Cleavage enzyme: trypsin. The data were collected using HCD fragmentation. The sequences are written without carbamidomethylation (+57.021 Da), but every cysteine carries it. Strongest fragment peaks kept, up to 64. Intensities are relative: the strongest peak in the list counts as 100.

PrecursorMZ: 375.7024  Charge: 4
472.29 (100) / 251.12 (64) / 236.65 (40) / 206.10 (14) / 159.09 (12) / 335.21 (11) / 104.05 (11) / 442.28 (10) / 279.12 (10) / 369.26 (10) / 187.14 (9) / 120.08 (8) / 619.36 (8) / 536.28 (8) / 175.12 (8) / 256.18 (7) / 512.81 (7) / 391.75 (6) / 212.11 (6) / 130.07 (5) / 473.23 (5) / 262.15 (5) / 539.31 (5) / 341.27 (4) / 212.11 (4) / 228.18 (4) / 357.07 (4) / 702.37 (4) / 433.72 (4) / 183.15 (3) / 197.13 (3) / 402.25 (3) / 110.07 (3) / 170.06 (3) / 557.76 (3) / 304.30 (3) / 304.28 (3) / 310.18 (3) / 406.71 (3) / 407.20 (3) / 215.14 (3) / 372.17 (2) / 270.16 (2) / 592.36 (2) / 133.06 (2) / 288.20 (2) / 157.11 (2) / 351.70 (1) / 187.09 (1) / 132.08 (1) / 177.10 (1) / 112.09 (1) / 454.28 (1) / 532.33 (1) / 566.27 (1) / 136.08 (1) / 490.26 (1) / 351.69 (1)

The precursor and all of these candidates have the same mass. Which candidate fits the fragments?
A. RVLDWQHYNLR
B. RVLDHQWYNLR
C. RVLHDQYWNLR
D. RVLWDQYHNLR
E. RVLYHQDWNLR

D, RVLWDQYHNLR. Matched fragment ions of the b and y series: 8 for A, 6 for B, 6 for C, 11 for D and 7 for E.

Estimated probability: 0.99
Labelled peaks: 110.07 (imm H), 112.09 (imm R-NH3), 136.08 (imm Y), 157.11 (y1-H2O), 159.09 (imm W), 175.12 (y1), 228.18 (a2), 256.18 (b2), 270.16 (y4++), 288.20 (y2), 341.27 (a3), 351.69 (y5++), 369.26 (b3), 402.25 (y3), 407.20 (y6-NH3++), 473.23 (y7++), 539.31 (y4), 557.76 (y8-NH3++), 566.27 (y8++), 702.37 (y5)